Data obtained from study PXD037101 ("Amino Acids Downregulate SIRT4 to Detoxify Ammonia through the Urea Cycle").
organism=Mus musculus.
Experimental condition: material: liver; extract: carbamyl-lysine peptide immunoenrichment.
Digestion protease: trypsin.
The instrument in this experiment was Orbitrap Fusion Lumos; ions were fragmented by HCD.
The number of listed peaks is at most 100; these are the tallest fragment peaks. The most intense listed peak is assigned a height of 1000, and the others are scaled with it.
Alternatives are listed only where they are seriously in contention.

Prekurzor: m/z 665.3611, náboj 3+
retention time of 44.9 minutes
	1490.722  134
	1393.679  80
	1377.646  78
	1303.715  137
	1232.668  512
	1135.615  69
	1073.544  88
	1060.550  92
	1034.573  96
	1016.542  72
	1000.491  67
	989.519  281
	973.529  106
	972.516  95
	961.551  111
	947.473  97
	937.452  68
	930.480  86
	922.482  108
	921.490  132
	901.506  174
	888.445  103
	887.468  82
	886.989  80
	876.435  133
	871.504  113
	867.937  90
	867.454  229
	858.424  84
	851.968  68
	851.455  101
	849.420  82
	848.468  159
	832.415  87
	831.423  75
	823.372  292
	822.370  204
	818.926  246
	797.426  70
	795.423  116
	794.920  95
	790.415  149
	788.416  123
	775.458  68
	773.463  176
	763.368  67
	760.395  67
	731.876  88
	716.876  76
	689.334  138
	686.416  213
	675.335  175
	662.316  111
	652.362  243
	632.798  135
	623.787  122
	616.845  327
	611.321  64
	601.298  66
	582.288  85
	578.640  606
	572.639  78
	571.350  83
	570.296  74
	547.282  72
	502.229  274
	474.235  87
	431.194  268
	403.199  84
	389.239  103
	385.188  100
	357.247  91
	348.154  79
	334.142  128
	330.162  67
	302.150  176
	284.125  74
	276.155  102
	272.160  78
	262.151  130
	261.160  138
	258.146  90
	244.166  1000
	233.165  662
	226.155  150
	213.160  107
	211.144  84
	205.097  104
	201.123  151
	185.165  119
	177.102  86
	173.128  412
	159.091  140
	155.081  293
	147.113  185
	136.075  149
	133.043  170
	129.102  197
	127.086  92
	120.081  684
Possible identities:
1. FLPGFEAPTYK(cam)DTLLPK | 75%
Measured neutral mass: 1993.061 Da
Marked peaks: 120.081 [imm. F] | 129.102 [y1-H2O] | 136.075 [imm. Y] | 147.113 [y1] | 226.155 [y2-H2O] | 233.165 [a2] | 244.166 [y2] | 261.160 [b2] | 302.150 [int PGF] | 330.162 [int DTL] | 348.154 [int FEA] | 357.247 [y3] | 502.229 [int PGFEA] | 547.282 [int PTYK(cam)] | 578.640 [y15^3] | 616.845 [y10^2] | 652.362 [y11^2] | 686.416 [y6] | 716.876 [y12^2] | 790.415 [y13^2] | 818.926 [y14^2] | 867.454 [y15^2] | 871.504 [y7] | 1034.573 [y8] | 1135.615 [y9] | 1232.668 [y10] | 1303.715 [y11]